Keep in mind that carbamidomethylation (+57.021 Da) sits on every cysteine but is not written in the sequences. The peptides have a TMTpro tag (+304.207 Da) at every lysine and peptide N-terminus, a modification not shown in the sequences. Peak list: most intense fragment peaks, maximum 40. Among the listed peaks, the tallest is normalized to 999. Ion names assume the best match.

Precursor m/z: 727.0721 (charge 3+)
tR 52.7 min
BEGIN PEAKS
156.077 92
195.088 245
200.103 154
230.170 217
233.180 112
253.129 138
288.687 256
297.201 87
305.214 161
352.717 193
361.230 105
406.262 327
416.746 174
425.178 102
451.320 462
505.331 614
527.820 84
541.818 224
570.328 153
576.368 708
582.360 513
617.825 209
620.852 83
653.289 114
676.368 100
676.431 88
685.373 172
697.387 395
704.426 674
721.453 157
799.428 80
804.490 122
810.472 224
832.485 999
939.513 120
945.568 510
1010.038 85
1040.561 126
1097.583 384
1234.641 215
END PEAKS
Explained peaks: 451.320 is y1 +K | 582.360 is y2 +M | 697.387 is y3 +D | 810.472 is y4 +I | 939.513 is y5 +E | 1040.561 is y6 +T | 1097.583 is y7 +G | 1234.641 is y8 +H | 617.825 is y8++ | 406.262 is b1 +T | 505.331 is b2 +V | 576.368 is b3 +A | 704.426 is b4 +Q | 832.485 is b5 +Q | 945.568 is b6 +I | 541.818 is b7++ +H | 570.328 is b8++ +G | 620.852 is b9++ +T | 685.373 is b10++ +E | 799.428 is b12++ +ID | 676.368 is b10-H2O++ | 676.431 is a4 | 804.490 is a5 | 195.088 is internal HG | 200.103 is internal AQ | 425.178 is internal HGTE | 305.214 is cleaved tag
Putative peptide: TVAQQIHGTEIDMK 99%
Modified residues: only the fixed ones
Precursor mass error: -0.9 ppm
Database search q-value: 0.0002
From protein: Guanylate cyclase soluble subunit beta-1 (Gucy1b1, P20595)

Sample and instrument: Species: Rattus norvegicus. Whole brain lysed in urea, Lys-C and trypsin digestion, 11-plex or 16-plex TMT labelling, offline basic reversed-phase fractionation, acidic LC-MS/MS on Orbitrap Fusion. The sample: material: whole brain. Digested with trypsin. Spectra from Orbitrap Fusion, fragmentation method HCD.